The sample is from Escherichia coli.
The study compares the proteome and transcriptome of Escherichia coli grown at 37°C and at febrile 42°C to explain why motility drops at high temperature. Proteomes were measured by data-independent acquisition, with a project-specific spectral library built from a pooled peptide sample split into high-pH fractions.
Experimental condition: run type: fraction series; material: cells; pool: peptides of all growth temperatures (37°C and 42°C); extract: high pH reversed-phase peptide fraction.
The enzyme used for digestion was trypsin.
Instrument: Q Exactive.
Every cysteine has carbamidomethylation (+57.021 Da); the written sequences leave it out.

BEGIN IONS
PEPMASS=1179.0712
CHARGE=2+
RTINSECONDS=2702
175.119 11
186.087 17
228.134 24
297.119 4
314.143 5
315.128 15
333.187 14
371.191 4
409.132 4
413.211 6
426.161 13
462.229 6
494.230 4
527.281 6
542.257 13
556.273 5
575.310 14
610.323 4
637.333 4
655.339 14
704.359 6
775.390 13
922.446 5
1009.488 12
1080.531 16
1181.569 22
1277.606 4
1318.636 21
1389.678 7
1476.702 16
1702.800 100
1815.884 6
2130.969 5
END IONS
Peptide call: VQGQELPESAHTASFAEIESAR (very strong)
Elemental formula: C100H157N29O37
Monoisotopic mass: 2356.1295 Da
Error: -0.7 ppm
Source protein: Dihydrofolate synthase/folylpolyglutamate synthase (folC, P08192)
Organism: Escherichia coli
Observed mass: 2356.128 Da
Stretches of unproven order: V1-Q2, G3-Q4, P7-E8, S20-A21
Peak identities:
1702.800 y16
228.134 b2
1181.569 y11
1318.636 y12
186.087 int. QG
1080.531 y10
1476.702 y14
315.128 int. GQE
655.339 b6
575.310 y5
333.187 y3
775.390 y7
542.257 b5
1009.488 y9
175.119 y1
1389.678 y13
1815.884 y17
462.229 y4
704.359 y6
413.211 b4
314.143 int. QGQ
922.446 y8
297.119 int. GQE-H2O
1277.606 b12
371.191 int. QEL
637.333 b6-H2O